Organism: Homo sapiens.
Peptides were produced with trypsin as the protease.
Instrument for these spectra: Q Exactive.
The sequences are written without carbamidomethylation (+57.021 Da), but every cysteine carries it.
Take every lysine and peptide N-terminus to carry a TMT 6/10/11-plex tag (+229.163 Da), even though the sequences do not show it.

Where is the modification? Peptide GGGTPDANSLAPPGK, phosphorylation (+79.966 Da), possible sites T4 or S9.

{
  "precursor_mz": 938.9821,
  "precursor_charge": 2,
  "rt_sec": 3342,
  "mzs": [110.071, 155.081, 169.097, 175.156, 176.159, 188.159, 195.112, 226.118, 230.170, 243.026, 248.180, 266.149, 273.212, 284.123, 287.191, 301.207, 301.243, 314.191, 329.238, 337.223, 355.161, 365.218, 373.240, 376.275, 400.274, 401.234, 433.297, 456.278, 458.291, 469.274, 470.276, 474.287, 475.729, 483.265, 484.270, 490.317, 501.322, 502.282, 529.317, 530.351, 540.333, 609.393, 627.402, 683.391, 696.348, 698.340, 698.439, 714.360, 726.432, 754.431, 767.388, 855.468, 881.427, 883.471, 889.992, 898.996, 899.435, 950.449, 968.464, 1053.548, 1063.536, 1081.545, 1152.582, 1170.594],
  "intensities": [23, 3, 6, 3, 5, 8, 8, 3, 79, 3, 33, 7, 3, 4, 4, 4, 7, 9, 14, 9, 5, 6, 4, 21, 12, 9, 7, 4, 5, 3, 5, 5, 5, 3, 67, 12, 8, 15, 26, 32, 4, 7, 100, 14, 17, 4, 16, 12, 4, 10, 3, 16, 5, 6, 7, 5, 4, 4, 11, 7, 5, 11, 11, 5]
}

On the basis of b4 at 502.282, b6 at 714.360 and b8 at 899.435, the site that fits is S9, not T4. The modification sits at S9, so the peptide is GGGTPDANS[+79.9663]LAPPGK.

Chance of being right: 98%
Identified fragments: 155.081 (internal PG); 169.097 (internal AP); 195.112 (internal PP); 230.170 (cleaved tag); 266.149 (internal APP); 284.123 (internal PDA); 287.191 (b1); 373.240 (a3); 376.275 (y1); 401.234 (b3); 433.297 (y2); 474.287 (a4); 484.270 (b4-H2O); 502.282 (b4); 530.351 (y3); 609.393 (y4-H2O); 627.402 (y4); 696.348 (b6-H2O); 698.439 (y5); 714.360 (b6); 881.427 (b8-H2O); 889.992 (parent-H3PO4^2); 899.435 (b8); 968.464 (b9-H3PO4); 1081.545 (b10-H3PO4); 1152.582 (b11-H3PO4)